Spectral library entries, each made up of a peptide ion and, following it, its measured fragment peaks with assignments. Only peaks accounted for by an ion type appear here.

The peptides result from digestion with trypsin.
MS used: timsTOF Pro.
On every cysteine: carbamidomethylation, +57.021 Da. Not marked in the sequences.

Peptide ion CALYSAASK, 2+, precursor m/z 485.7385
234.148 8 y2
305.186 22 y3
345.158 22 b3
346.177 7 LYS-H2O internal
364.188 3 LYS internal
376.219 15 y4
393.180 10 YSAA internal
435.228 7 ALYS internal
445.245 5 y5-H2O
463.252 61 y5
608.309 9 y6-H2O
626.316 100 y6
648.284 9 b6-H2O
721.384 8 y7-H2O
739.400 74 y7
792.421 3 y8-H2O
810.440 30 y8
Est. probability: 99%